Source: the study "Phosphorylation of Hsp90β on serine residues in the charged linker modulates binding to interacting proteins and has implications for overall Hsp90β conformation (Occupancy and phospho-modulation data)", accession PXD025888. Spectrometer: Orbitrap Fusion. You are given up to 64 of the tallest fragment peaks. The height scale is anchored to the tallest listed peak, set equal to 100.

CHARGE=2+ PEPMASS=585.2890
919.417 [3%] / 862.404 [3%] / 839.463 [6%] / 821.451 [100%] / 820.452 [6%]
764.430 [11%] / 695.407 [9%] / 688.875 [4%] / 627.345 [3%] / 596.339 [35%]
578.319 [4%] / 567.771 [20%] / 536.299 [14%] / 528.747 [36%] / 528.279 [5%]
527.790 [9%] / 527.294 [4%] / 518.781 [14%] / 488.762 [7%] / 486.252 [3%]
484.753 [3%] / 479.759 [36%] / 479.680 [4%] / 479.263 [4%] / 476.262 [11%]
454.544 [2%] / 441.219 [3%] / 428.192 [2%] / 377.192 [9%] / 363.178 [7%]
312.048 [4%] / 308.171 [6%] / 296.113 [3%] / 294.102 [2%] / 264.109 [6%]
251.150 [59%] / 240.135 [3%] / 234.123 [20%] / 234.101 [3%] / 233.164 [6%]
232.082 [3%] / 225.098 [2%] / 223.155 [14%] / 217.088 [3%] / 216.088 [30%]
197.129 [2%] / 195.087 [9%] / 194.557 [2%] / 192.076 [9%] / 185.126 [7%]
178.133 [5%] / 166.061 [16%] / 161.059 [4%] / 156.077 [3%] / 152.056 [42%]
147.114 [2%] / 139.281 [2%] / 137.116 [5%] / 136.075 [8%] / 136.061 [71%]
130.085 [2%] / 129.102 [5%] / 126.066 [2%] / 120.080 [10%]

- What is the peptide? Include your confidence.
  LHGS(ph)VPNLSR(+10) [0.99]

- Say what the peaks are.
  821.451,y(8)-H3PO4+
251.150,b(2)+
479.759,y(9)-H3PO4++
528.747,y(9)++
596.339,y(5)+
223.155,a(2)+
536.299,prec-H3PO4++
764.430,y(7)-H3PO4+
476.262,b(5)-H3PO4+
695.407,y(6)+
377.192,b(4)-H3PO4+
195.087,int. HG
185.126,y(1)+
308.171,b(3)+
862.404,y(7)+
919.417,y(8)+
197.129,int. VP

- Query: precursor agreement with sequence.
  We calculate m/z 585.2887, so the error is +0.4 ppm.

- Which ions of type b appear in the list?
  b2 and b3.

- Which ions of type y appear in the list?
  y1, y5, y6, y7, y8 and y9.